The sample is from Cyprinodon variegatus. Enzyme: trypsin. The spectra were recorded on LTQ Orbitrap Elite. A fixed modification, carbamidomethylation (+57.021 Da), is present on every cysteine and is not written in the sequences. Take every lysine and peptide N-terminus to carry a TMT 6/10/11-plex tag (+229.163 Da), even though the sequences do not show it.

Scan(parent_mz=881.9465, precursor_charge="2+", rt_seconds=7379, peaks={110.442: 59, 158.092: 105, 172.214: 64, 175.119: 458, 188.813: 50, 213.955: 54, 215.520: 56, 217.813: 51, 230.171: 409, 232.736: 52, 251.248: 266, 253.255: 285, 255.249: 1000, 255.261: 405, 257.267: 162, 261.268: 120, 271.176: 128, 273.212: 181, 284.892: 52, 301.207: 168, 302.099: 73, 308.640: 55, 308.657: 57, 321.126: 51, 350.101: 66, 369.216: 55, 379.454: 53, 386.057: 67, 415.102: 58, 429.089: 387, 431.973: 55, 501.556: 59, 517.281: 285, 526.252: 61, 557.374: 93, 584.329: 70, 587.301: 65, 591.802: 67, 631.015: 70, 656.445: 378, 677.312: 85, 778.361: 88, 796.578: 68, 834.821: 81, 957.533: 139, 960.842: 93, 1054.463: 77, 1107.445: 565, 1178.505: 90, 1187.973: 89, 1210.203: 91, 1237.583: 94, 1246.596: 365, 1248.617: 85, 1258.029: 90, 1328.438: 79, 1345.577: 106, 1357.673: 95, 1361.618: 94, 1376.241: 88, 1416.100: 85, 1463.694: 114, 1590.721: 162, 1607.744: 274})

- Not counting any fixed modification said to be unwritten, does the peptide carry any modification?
  No, nothing to report.

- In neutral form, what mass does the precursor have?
  M = (m/z − 1.00728) × 2 = 1761.878 Da.

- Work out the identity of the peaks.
  175.119 [y1], 557.374 [y5], 656.445 [y6], 957.533 [y9], 1246.596 [y11], 301.207 [b1], 517.281 [b3], 677.312 [b4], 1107.445 [b8], 158.092 [y1-NH3], 271.176 [y2-NH3], 273.212 [a1], 302.099 [int. GED], 230.171 [whole tag]

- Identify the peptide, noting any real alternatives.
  {"ATDCEGEDVVGLLR": "99%"}

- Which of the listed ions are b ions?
  b1, b3, b4 and b8.

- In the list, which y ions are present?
  y1, y5, y6, y9 and y11.

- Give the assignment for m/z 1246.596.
  The peak at m/z 1246.596 is the ion y11, which here means the last 11 residues (CEGEDVVGLLR), charge 1+.